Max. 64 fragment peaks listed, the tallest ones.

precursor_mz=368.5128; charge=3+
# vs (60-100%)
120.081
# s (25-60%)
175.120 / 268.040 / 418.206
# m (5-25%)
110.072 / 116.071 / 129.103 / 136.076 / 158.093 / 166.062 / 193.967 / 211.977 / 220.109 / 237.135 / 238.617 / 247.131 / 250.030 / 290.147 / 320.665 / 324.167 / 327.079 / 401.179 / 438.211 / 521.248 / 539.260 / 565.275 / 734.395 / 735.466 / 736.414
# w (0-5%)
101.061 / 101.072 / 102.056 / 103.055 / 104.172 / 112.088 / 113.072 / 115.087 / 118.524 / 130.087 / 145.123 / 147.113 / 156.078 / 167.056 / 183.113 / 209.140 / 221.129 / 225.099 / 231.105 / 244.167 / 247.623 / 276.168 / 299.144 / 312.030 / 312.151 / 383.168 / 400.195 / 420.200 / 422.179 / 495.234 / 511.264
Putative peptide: VHSNTFQDR (confidence 0.99)
Modified residues: none; Monoisotopic mass: 1102.5156 Da; Mass error: +0.9 ppm; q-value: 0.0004; Taxon: Mus musculus; Measured neutral mass: 1102.517 Da; Order not shown by the fragments: V1-H2
Labelled peaks:
imm. Q	101.072
imm. H	110.072
imm. R-NH3	112.088
imm. F	120.081
y(1)-NH3	158.093
y(1)	175.120
a(2)	209.140
internal HS	225.099
b(2)	237.135
y(2)	290.147
b(3)	324.167
y(3)-H2O	400.195
y(3)-NH3	401.179
y(3)	418.206
b(4)-H2O	420.200
b(4)	438.211
a(5)	511.264
b(5)-H2O	521.248
b(5)	539.260
y(4)	565.275

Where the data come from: The sample comes from Mus musculus. Digestion protease: trypsin. Mass spectrometer used: Q Exactive HF. Processing: isotope clusters collapsed and converted to charge 1; other peaks left as measured.